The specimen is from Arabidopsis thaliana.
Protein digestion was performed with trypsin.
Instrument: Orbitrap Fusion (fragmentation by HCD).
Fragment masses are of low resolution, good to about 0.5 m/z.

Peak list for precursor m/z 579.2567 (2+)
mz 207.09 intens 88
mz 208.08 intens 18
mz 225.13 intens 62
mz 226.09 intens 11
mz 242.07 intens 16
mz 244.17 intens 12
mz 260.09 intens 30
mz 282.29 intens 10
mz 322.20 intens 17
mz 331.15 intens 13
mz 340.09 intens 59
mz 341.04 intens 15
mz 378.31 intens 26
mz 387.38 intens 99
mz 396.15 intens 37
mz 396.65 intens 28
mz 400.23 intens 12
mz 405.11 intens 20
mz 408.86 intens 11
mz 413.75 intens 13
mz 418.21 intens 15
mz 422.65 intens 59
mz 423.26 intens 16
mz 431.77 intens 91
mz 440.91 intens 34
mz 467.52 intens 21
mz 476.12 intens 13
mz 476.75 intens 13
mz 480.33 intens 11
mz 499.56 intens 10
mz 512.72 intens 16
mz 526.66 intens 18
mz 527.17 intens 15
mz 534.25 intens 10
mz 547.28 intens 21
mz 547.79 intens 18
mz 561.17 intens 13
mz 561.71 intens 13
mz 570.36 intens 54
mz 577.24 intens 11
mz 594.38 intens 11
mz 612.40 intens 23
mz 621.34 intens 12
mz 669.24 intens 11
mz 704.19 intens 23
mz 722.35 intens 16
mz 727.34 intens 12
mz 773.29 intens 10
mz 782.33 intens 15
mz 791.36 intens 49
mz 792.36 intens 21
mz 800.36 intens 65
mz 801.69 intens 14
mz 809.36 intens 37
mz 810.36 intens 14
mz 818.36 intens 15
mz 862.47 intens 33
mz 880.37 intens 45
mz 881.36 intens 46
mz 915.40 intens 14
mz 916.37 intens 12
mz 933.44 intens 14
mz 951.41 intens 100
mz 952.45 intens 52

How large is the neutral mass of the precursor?
1156.499 Da, which is the difference m/z − 1.00728 multiplied by 2.

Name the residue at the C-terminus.
S, serine.

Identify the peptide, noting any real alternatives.
SHDPPSTSAATS - 99%

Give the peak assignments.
{"207.09": "y2", "225.13": "b2", "322.20": "b3-H2O", "331.15": "y4-H2O", "340.09": "b3", "418.21": "y5-H2O", "440.91": "b9²⁺", "534.25": "b5", "570.36": "parent-H2O²⁺", "621.34": "b6", "722.35": "b7", "791.36": "b8-H2O", "792.36": "b8-H2O iso1", "809.36": "b8", "810.36": "b8 iso1", "818.36": "y9", "880.37": "b9", "915.40": "y10-H2O", "933.44": "y10", "951.41": "b10", "952.45": "b10 iso1"}

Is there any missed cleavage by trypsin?
It has none.

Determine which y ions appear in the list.
y2, y9 and y10.